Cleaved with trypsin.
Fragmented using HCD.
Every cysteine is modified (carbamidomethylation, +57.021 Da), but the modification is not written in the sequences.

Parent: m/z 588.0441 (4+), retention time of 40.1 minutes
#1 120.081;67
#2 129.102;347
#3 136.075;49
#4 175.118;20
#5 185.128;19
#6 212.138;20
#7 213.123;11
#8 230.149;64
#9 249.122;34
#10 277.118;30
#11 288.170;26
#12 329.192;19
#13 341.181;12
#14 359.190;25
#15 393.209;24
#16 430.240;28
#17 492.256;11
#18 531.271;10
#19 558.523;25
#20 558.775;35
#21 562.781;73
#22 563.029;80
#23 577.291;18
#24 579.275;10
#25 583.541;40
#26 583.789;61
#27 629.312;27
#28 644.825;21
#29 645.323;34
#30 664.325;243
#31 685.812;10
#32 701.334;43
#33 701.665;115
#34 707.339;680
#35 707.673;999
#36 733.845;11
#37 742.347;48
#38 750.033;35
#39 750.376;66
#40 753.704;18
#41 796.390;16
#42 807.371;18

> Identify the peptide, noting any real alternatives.
TKEGYYYRQVFERHYPGR
Confidence: confident, 99%
Close rivals: none close

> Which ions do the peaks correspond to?
* 707.673 = y16^3 iso1
* 707.339 = y16^3
* 664.325 = y15^3
* 563.029 = y17^4 iso1
* 562.781 = y17^4
* 120.081 = imm. F
* 230.149 = b2
* 583.789 = precursor-NH3^4
* 136.075 = imm. Y
* 742.347 = b6
* 583.541 = precursor-H2O^4
* 750.033 = y17^3
* 645.323 = y14^3
* 249.122 = int FE-CO
* 277.118 = int FE
* 629.312 = y5
* 359.190 = b3
* 393.209 = y6^2
* 644.825 = b10^2
* 175.118 = y1
* 212.138 = b2-H2O
* 329.192 = y3
* 341.181 = b3-H2O
* 492.256 = y4
* 213.123 = b2-NH3
* 579.275 = b5
* 531.271 = y8^2